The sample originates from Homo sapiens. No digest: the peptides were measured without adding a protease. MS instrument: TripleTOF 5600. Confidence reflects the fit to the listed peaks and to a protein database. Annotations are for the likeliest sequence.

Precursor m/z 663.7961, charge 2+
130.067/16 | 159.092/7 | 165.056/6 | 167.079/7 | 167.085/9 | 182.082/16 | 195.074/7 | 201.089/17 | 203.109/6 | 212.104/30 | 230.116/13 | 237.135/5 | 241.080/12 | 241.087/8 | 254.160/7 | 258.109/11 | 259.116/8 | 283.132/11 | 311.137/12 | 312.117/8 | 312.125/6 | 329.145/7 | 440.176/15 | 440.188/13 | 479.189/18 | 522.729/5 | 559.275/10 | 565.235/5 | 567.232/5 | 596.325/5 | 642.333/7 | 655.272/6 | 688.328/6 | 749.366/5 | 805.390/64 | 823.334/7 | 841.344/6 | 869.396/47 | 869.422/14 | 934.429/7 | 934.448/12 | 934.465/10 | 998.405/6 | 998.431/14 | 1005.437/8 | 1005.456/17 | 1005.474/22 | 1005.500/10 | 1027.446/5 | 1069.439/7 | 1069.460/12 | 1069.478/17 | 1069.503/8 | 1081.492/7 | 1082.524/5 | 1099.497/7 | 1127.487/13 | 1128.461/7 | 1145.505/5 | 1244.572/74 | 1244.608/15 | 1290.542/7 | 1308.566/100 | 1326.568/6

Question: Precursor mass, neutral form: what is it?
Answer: By the relation M = (m/z − 1.00728) × 2, M is 1325.578 Da.

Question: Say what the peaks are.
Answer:
  182.082 y1
  283.132 y2
  869.396 y6
  998.431 y7
  1069.478 y8
  258.109 b2
  329.145 b3
  522.729 b8²⁺
  1145.505 b9
  934.448 y7-CH4SO
  1005.474 y8-CH4SO
  241.080 b2-NH3
  311.137 b3-H2O
  312.117 b3-NH3
  440.176 b4-H2O
  841.344 b7-NH3
  1027.446 b8-NH3
  1127.487 b9-H2O
  230.116 a2
  655.272 precursor-NH3²⁺
  688.328 internal PRM(ox)WT
  159.092 immonium W

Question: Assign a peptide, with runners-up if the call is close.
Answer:
1) QEAEPRM(ox)WTY: almost certain